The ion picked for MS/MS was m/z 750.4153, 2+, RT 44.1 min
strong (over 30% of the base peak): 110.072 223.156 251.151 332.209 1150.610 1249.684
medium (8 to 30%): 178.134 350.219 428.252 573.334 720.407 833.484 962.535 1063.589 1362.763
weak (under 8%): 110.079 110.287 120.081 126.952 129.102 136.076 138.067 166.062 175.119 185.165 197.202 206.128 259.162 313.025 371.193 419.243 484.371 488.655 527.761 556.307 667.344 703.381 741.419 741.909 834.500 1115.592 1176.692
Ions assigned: {"immonium H": 110.072, "immonium F": 120.081, "y1+": 175.119, "a2+": 223.156, "b2+": 251.151, "b3-H2O+": 332.209, "b3+": 350.219, "b4-H2O+": 419.243, "y5-NH3+": 556.307, "y5+": 573.334, "b6+": 667.344, "y6-NH3+": 703.381, "y6+": 720.407, "precursor-H2O++": 741.419, "precursor-NH3++": 741.909, "y7+": 833.484, "y8+": 962.535, "y9+": 1063.589, "y10+": 1150.610, "y11+": 1249.684, "y12+": 1362.763}
Putative peptide: HLVSTEIFPTLSR
Chance of being right: 99%
Elemental formula: C68H110N18O20 | Error: +1.1 ppm | Protein match: Minichromosome maintenance domain-containing protein 2 (MCMDC2, Q4G0Z9) | Position in protein: 373-385 | Protein's organism: Homo sapiens | Precursor neutral mass: 1498.816 Da | Order not fixed by the main ion series: P9-S12

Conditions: Source species: Homo sapiens. Digestion enzyme: trypsin. Precursor fragmentation: HCD.